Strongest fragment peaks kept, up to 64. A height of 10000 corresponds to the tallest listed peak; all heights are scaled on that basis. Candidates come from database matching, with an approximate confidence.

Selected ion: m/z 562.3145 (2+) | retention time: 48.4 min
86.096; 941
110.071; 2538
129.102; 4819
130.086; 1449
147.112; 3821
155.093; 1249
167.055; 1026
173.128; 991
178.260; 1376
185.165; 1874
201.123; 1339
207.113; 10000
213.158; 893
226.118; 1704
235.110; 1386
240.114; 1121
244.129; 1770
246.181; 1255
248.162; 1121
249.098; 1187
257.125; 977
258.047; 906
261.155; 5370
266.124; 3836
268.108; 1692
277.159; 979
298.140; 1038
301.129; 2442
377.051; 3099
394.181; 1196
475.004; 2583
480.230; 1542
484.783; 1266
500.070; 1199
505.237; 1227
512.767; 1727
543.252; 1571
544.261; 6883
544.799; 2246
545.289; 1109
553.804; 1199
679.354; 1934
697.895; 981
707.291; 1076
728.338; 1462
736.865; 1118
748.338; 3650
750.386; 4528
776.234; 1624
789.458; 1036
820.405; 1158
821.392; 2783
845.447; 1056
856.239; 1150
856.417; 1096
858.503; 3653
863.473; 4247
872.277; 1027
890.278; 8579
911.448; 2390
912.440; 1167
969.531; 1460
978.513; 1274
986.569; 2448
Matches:
1. HQQTIAAINK 99%
Molecular formula: C48H82N16O15
Share of listed intensity explained: 35%
Backbone bonds with an ion: 7 of 9
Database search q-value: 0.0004
Fragment annotation:
86.096; 941 imm(L/I)
110.071; 2538 imm(H)
129.102; 4819 y1-18
130.086; 1449 y1-17
147.112; 3821 y1
155.093; 1249 n/a
167.055; 1026 n/a
173.128; 991 n/a
178.260; 1376 n/a
185.165; 1874 n/a
201.123; 1339 n/a
207.113; 10000 n/a
213.158; 893 n/a
226.118; 1704 n/a
235.110; 1386 n/a
240.114; 1121 n/a
244.129; 1770 y2-17
246.181; 1255 n/a
248.162; 1121 n/a
249.098; 1187 b2-17
257.125; 977 n/a
258.047; 906 n/a
261.155; 5370 y2
266.124; 3836 b2
268.108; 1692 n/a
277.159; 979 n/a
298.140; 1038 n/a
301.129; 2442 n/a
377.051; 3099 n/a
394.181; 1196 b3
475.004; 2583 n/a
480.230; 1542 n/a
484.783; 1266 y9-18(2+)
500.070; 1199 n/a
505.237; 1227 n/a
512.767; 1727 n/a
543.252; 1571 n/a
544.261; 6883 n/a
544.799; 2246 n/a
545.289; 1109 n/a
553.804; 1199 precursor-17(2+)
679.354; 1934 b6
697.895; 981 n/a
707.291; 1076 n/a
728.338; 1462 n/a
736.865; 1118 n/a
748.338; 3650 n/a
750.386; 4528 b7
776.234; 1624 n/a
789.458; 1036 n/a
820.405; 1158 n/a
821.392; 2783 n/a
845.447; 1056 n/a
856.239; 1150 n/a
856.417; 1096 n/a
858.503; 3653 y8
863.473; 4247 b8
872.277; 1027 n/a
890.278; 8579 n/a
911.448; 2390 n/a
912.440; 1167 n/a
969.531; 1460 y9-17
978.513; 1274 n/a
986.569; 2448 y9

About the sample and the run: Yeast (Saccharomyces cerevisiae) strains expressing HA-tagged Tom40 or a Tom40-18 variant were compared with a pdr5-deletion strain carrying the empty p426-ADH vector, four replicates each. The design likely probes proteins associated with the mitochondrial outer membrane translocase Tom40. The sample: organism: Saccharomyces cerevisiae. Digested with trypsin. The spectra were recorded with HCD fragmentation.